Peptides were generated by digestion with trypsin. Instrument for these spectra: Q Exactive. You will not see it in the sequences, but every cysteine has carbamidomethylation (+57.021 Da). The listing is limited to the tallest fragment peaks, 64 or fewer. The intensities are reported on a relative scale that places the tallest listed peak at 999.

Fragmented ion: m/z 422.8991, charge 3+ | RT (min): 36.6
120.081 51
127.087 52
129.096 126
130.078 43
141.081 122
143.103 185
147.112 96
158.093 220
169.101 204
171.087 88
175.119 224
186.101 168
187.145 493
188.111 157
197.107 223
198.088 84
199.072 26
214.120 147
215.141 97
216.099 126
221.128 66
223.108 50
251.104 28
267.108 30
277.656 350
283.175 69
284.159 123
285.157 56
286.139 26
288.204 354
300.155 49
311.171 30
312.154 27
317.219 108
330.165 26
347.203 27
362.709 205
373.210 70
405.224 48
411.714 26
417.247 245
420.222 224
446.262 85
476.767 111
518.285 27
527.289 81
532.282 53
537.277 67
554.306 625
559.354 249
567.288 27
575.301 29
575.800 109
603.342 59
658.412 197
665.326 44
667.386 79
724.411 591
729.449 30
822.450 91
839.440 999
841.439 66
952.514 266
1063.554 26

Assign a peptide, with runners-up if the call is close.
VNTLDGIHEIR
Probability correct: 0.99
Lower-ranked matches: -

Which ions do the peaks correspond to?
y1-NH3 = 158.093 | y1 = 175.119 | internal TL-CO = 187.145 | internal NT-H2O = 198.088 | b2 = 214.120 | internal TL = 215.141 | internal NT = 216.099 | internal HE = 267.108 | y4^2 = 277.656 | internal LDG = 286.139 | y2 = 288.204 | internal TLD-H2O = 312.154 | internal TLD = 330.165 | y6^2 = 362.709 | y7-NH3^2 = 411.714 | y3 = 417.247 | y7^2 = 420.222 | y8^2 = 476.767 | y9-H2O^2 = 518.285 | y9^2 = 527.289 | y4-NH3 = 537.277 | y4 = 554.306 | y10-H2O^2 = 575.301 | y10-NH3^2 = 575.800 | y5 = 667.386 | y6 = 724.411 | y7 = 839.440
Another precursor seems to contribute: NAVLEGLK [z=2] - y1 = 147.112 | b3 = 285.157 | y3 = 317.219 | y4 = 446.262 | y6 = 658.412 | y7 = 729.449